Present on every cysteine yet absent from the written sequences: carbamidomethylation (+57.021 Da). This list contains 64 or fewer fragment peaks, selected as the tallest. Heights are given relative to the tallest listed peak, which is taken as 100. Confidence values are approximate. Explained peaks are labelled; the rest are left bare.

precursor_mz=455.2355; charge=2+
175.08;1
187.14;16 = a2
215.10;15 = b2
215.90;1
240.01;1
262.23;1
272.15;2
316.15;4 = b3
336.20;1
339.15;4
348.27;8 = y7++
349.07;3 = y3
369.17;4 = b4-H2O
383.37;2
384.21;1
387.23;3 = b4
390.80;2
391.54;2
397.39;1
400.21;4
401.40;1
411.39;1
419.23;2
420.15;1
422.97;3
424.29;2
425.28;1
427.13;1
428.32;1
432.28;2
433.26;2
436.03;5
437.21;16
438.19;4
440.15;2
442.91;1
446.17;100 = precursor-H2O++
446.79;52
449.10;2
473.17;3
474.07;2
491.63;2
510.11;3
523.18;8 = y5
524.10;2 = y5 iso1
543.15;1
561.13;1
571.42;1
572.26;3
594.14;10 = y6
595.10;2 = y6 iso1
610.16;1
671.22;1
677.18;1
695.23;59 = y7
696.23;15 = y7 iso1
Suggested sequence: TLTASSSSR (near certain, 99%)
Modifications: none
Theoretical neutral mass: 908.4563 Da
Precursor error: +0.1 ppm
Share of listed intensity explained: 63%
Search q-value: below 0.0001
Residues the ladder does not order: T1-L2, S7-R9

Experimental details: Organism(s): Escherichia coli. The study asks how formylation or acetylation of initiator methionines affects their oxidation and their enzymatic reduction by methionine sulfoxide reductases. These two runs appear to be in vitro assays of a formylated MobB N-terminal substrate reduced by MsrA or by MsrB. Conditions of this sample: method: C18 nanoLC, Orbitrap Fusion Lumos, positive mode, DDA CID. Peptides were produced with trypsin as the protease. The method of fragmentation was CID. Fragment m/z values are accurate only to about 0.5.